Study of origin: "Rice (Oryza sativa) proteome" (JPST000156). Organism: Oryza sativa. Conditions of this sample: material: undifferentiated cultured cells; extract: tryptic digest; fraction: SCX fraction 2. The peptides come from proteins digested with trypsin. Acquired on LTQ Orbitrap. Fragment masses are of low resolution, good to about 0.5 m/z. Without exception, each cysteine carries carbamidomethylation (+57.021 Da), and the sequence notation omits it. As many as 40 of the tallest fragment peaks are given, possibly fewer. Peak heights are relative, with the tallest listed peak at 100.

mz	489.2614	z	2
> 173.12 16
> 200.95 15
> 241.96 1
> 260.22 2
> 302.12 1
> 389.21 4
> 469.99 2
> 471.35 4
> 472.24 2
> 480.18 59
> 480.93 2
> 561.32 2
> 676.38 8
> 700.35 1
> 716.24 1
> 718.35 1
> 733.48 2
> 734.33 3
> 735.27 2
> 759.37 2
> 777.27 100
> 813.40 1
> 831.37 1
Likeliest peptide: SITDATELK
Assignment confidence: 0.99
Mods: none
Monoisotopic mass: 976.5077 Da
Precursor mass error: +0.6 ppm
Explained intensity: 87%
Backbone bonds with an ion: 4 of 8
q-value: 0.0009
Interpreted peaks: 260.22 -> y2; 676.38 -> y6; 777.27 -> y7; 200.95 -> b2; 718.35 -> b7; 831.37 -> b8; 813.40 -> b8-H2O; 173.12 -> a2; 480.18 -> precursor-H2O++